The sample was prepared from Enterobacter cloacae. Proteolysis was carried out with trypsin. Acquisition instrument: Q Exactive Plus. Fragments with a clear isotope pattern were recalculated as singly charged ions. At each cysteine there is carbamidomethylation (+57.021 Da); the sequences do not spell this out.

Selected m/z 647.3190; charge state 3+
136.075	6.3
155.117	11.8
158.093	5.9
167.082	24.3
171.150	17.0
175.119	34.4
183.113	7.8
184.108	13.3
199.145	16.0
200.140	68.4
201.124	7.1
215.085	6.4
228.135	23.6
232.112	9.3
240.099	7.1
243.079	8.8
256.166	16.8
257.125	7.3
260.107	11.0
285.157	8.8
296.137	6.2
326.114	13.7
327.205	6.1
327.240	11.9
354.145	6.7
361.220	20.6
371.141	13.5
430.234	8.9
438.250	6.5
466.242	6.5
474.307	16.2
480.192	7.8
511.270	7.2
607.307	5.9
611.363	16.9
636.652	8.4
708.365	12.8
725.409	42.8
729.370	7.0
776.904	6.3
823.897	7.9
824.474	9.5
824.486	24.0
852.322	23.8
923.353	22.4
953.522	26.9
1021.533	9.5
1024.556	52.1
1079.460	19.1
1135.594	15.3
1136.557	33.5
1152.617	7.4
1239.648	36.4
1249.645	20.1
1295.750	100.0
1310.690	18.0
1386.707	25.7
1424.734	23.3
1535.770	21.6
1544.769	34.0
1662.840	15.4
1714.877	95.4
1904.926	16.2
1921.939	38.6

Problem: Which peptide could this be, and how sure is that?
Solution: QMQQNASQAEVNHLSVR (confidence 99%)

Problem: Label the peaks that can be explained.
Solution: {"y1": 175.119, "y3": 361.220, "y4": 474.307, "y5": 611.363, "y6": 725.409, "y7": 824.474, "y8": 953.522, "y9": 1024.556, "y10": 1152.617, "y11": 1239.648, "y12": 1310.690, "y13": 1424.734, "y14++": 776.904, "b2": 260.107, "y1-NH3": 158.093, "y10-NH3": 1135.594, "y14-NH3": 1535.770, "y15-H2O": 1662.840, "b2-NH3": 243.079, "b3-NH3": 371.141, "a2": 232.112}